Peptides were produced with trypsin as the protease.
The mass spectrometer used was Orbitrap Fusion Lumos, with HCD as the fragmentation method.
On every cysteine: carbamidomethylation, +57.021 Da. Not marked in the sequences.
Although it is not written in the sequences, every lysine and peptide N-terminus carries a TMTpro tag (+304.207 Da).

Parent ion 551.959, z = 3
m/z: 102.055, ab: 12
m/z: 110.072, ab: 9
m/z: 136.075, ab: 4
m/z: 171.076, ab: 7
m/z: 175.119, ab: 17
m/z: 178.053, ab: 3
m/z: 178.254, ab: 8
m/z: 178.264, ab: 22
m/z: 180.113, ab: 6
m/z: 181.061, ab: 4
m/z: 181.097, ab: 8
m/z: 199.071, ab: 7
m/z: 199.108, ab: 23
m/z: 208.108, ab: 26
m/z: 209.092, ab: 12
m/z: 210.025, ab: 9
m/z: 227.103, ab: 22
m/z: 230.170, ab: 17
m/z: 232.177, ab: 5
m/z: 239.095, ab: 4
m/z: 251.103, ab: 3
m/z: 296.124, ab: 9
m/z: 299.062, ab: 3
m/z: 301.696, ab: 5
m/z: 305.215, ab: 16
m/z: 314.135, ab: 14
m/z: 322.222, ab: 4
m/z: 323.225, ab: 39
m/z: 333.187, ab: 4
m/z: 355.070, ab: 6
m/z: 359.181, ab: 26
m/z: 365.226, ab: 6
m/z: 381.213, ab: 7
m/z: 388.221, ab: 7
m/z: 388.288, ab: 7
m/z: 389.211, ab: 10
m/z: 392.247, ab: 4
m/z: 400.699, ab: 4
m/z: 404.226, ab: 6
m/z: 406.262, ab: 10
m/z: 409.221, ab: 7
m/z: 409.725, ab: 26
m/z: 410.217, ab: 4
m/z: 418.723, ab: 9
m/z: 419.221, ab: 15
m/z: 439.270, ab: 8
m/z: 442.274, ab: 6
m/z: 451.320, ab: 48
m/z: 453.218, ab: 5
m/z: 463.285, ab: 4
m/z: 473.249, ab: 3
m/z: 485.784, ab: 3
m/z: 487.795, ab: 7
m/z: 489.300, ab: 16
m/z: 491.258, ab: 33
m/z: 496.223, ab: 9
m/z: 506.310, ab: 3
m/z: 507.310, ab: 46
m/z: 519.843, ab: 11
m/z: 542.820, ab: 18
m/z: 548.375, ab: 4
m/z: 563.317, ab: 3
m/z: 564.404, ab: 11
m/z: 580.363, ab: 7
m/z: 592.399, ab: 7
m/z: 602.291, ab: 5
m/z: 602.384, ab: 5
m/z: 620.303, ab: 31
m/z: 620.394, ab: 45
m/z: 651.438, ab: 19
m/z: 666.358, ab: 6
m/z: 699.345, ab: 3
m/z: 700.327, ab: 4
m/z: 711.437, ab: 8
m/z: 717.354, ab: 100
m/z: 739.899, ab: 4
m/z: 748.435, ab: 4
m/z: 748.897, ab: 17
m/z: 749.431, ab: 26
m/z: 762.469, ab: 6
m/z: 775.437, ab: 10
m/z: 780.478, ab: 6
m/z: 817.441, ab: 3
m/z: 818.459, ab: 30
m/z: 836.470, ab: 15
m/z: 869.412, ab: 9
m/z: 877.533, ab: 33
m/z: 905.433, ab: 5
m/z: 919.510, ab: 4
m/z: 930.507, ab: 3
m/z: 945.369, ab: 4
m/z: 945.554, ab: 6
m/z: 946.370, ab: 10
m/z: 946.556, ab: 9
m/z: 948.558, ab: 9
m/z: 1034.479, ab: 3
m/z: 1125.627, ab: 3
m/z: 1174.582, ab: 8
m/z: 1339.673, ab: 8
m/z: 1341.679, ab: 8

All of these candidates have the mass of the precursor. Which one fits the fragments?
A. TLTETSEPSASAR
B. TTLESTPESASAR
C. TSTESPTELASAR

TTLESTPESASAR, option B.

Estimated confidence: confident, 99%
Peak annotations: 102.055: immonium E, 175.119: y1, 296.124: int(PES-H2O), 305.215: tag ion, 314.135: int(PES), 333.187: y3, 359.181: y7(2+), 400.699: y8-H2O(2+), 404.226: y4, 406.262: b1, 453.218: y9(2+), 473.249: y5-H2O, 489.300: b2-H2O, 491.258: y5, 507.310: b2, 592.399: a3, 602.291: y6-H2O, 602.384: b3-H2O, 620.303: y6, 620.394: b3, 699.345: y7-H2O, 700.327: y7-NH3, 717.354: y7, 749.431: b4, 818.459: b5-H2O, 836.470: b5, 905.433: y9, 919.510: b6-H2O, 1034.479: y10